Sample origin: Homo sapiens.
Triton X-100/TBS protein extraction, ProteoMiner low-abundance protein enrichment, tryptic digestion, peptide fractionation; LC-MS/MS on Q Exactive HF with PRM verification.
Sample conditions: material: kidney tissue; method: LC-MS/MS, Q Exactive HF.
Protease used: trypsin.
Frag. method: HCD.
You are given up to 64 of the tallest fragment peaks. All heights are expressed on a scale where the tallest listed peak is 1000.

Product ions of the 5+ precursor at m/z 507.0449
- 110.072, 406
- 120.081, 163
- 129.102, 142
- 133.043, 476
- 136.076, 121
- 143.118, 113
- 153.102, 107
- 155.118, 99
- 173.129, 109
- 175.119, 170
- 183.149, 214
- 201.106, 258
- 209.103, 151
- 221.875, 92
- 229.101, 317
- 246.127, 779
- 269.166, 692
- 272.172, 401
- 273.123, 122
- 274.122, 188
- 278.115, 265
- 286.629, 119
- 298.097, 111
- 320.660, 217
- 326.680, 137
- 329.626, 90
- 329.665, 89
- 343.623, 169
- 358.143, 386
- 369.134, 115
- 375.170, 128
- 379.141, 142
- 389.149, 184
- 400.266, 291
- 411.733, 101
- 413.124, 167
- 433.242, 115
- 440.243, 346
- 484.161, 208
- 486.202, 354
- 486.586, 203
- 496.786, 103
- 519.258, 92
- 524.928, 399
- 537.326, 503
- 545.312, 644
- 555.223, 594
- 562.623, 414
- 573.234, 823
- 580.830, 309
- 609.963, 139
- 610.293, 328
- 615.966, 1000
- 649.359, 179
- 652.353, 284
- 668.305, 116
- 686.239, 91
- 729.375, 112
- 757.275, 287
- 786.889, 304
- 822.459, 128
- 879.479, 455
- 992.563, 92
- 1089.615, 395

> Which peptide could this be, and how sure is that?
{"PMEQSIC(+57.02)IDC(+57.02)HAPIGGIDHKPR": "99%"}

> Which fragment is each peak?
* 110.072 = imm(H)
* 133.043 = imm(C(cam))
* 175.119 = y1
* 201.106 = a2
* 209.103 = int HA
* 229.101 = b2
* 246.127 = int IC(+57.02)-CO
* 269.166 = y4^2
* 272.172 = y2
* 274.122 = int IC(+57.02)
* 298.097 = int C(+57.02)H
* 326.680 = y5^2
* 358.143 = b3
* 369.134 = int C(+57.02)HA
* 389.149 = int MEQ
* 400.266 = y3
* 411.733 = y7^2
* 413.124 = int DC(+57.02)H
* 433.242 = y12^3
* 440.243 = y8^2
* 484.161 = int DC(+57.02)HA
* 486.202 = b4
* 486.586 = y13^3
* 496.786 = y9^2
* 524.928 = y14^3
* 537.326 = y4
* 545.312 = y10^2
* 555.223 = b5-H2O
* 562.623 = y15^3
* 573.234 = b5
* 580.830 = y11^2
* 615.966 = y16^3
* 649.359 = y12^2
* 652.353 = y5
* 668.305 = b6-H2O
* 729.375 = y13^2
* 786.889 = y14^2
* 822.459 = y7
* 879.479 = y8
* 992.563 = y9
* 1089.615 = y10

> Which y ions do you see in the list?
y1, y2, y3, y4, y5, y7, y8, y9, y10, y11, y12, y13, y14, y15 and y16.

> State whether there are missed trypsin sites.
There are none.

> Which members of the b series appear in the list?
b2, b3, b4 and b5.

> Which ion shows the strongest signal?
The ion observed at m/z 615.966 is y16^3. It represents the last 16 residues (CIDCHAPIGGIDHKPR), charge 3+.